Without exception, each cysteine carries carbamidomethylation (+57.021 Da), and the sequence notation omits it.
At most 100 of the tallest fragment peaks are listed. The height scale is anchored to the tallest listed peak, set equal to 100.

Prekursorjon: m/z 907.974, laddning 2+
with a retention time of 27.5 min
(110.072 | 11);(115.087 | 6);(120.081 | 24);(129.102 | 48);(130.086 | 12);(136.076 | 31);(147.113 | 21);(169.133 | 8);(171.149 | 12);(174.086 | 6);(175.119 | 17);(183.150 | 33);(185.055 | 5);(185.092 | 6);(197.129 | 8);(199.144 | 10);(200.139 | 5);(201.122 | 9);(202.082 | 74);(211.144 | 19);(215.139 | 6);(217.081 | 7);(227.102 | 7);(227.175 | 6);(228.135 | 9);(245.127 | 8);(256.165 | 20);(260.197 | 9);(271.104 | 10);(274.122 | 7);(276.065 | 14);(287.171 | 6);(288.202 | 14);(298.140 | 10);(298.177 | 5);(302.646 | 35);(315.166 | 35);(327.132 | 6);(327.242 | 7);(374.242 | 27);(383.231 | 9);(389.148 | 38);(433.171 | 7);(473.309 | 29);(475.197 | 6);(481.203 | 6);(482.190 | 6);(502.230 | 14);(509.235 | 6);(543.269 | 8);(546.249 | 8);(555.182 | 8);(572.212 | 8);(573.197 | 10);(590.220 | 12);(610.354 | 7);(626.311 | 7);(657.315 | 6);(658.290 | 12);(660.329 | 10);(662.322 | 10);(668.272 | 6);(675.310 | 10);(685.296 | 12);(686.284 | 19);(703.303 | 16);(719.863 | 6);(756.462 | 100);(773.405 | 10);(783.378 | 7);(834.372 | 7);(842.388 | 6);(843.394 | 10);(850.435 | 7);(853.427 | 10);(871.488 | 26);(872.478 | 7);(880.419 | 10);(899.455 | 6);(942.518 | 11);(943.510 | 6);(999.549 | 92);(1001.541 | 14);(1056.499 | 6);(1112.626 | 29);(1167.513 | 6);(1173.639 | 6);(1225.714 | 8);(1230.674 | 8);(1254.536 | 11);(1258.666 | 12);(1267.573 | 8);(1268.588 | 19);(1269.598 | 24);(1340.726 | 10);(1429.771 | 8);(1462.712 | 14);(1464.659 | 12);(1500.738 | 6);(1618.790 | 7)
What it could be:
#1 SNLCDLLGADPSVVNLK (high)
Formula: C77H131N21O27S; Matched intensity: 56%; Bonds covered: 13 of 16; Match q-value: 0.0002; Organism: Brachypodium distachyon; Order not shown by the fragments: S1-N2, P11-V13
Fragment assignments: 756.46 -> y7, 999.55 -> y10, 202.08 -> b2, 129.10 -> y1-H2O, 389.15 -> internal LCD, 315.17 -> b3, 473.31 -> y4, 1112.63 -> y11, 374.24 -> y3, 871.49 -> y8, 147.11 -> y1, 686.28 -> b6-NH3, 703.30 -> b6, 502.23 -> internal LCDL, 276.07 -> internal CD, 590.22 -> b5, 171.15 -> internal VV-CO, 685.30 -> b6-H2O, 130.09 -> y1-NH3, 942.52 -> y9, 573.20 -> b5-NH3, 1340.73 -> y13, 199.14 -> internal VV, 298.14 -> b3-NH3, 675.31 -> a6, 260.20 -> y2, 383.23 -> internal PSVV, 228.14 -> internal NL, 572.21 -> b5-H2O, 1225.71 -> y12, 274.12 -> internal LC, 610.35 -> internal PSVVNL, 287.17 -> a3, 174.09 -> a2, 475.20 -> b4, 227.18 -> internal LL, 899.46 -> p-NH3++, 185.09 -> internal PS, 200.14 -> internal NL-CO, 185.06 -> b2-NH3

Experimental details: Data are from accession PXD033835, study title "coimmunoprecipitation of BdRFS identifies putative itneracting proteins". The origin of the sample is Brachypodium distachyon. Sample conditions: material: leaf; health: healthy; extract: co-immunoprecipitation eluate, in-gel trypsin digest. Peptides were generated by digestion with trypsin. Mass spectrometer Q Exactive HF, fragmentation HCD.